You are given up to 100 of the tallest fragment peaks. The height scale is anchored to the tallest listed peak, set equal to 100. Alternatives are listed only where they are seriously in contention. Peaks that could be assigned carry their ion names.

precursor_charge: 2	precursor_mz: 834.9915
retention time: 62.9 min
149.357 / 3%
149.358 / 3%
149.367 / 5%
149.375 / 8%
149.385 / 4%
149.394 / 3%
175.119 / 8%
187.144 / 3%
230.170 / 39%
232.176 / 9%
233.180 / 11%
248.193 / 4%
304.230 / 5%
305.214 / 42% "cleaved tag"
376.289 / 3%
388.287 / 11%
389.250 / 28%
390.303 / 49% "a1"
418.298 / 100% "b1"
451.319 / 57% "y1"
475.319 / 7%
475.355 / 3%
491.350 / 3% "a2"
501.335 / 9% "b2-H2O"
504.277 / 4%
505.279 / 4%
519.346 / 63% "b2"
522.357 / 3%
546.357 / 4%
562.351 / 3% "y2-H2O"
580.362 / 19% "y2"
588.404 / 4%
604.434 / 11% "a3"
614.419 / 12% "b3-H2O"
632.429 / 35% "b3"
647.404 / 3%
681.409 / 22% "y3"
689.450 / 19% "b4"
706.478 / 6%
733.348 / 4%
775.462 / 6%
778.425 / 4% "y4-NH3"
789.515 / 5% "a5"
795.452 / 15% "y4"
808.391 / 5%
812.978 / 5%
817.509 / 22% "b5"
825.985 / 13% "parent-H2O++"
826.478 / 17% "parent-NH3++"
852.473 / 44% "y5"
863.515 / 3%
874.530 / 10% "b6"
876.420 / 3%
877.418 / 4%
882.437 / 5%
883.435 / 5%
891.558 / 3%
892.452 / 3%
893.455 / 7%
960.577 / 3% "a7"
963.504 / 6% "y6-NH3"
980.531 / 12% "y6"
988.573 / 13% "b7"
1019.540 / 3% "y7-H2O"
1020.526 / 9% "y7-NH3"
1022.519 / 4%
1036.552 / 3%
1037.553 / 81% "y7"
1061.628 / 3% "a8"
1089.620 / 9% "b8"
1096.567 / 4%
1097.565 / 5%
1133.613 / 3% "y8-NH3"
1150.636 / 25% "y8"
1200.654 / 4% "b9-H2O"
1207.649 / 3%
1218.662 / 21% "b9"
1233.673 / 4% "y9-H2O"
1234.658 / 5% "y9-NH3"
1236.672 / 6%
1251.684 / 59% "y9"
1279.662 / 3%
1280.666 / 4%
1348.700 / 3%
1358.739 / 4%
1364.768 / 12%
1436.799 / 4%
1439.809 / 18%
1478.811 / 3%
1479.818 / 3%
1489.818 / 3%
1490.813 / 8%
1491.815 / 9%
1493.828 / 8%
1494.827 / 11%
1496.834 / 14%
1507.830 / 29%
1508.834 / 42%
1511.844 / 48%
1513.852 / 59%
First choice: [TMTpro]-ITIGQGNTEK[TMTpro], probability 0.99
Modifications: a TMTpro tag on the N-terminus and a TMTpro tag on K10
Formula: C60[13C]14H127N15[15N]4O23
Monoisotopic mass: 1667.9703 Da
Explained intensity: 61%
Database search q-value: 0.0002
Source protein: Monofunctional C1-tetrahydrofolate synthase, mitochondrial (MTHFD1L, Q6UB35)
Protein's organism: Homo sapiens
Precursor neutral mass: 1667.968 Da

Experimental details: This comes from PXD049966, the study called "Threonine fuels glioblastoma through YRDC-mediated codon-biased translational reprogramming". The material is from Homo sapiens. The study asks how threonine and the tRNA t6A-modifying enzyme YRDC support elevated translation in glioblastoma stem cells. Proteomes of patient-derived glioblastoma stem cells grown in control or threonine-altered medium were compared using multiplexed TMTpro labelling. Sample details: strain: GSC456; material: glioblastoma stem cells; health: glioblastoma; fraction: 04. Proteolytic enzyme: trypsin. MS instrument: Orbitrap Fusion Lumos | fragmentation: HCD.